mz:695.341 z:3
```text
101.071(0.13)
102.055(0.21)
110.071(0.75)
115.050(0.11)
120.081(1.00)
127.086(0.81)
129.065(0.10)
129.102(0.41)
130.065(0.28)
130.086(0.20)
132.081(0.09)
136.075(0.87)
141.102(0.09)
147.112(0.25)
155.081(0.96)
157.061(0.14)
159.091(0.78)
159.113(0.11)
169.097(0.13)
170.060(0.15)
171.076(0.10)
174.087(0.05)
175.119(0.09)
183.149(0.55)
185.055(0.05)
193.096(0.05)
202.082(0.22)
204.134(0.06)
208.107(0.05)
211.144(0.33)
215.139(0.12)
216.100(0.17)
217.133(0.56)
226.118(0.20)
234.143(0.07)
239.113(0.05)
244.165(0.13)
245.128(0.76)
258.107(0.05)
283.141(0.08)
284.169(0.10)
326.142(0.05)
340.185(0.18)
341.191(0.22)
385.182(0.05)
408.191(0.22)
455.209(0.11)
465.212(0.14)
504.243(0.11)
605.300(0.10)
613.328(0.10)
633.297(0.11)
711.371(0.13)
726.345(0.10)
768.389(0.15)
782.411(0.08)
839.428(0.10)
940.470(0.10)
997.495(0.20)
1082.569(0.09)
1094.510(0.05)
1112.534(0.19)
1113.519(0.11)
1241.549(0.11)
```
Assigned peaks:
m/z 101.07: immonium Q
m/z 102.06: immonium E
m/z 110.07: immonium H
m/z 120.08: immonium F
m/z 127.09: a2
m/z 129.07: internal AG
m/z 129.10: y1-18
m/z 130.09: y1-17
m/z 136.08: immonium Y
m/z 141.10: internal PA-28
m/z 147.11: y1
m/z 155.08: b2
m/z 169.10: internal PA
m/z 183.15: internal PL-28
m/z 208.11: b3-18
m/z 211.14: internal PL
m/z 217.13: internal PF-28
m/z 226.12: b3
m/z 245.13: internal PF
m/z 258.11: internal EQ
m/z 340.19: internal PLE
m/z 341.19: y2
m/z 408.19: internal PFY
m/z 455.21: internal PLED
m/z 605.30: a6
m/z 633.30: b6
m/z 711.37: y5
m/z 726.35: y13^2+
m/z 768.39: y6
m/z 839.43: y7
m/z 940.47: y8
m/z 997.50: y9
m/z 1094.51: y10-18
m/z 1112.53: y10
m/z 1241.55: y11
Sequence: GPAPFYPLEDGTAGEQLH[+57.0215]K
Estimated probability: 0.65
Alternatives: GPAPFYPLEDGTAGE[+57.0215]QLHK 0.05

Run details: enzyme=trypsin. MS2 spectra: HCD, acquired on Q Exactive.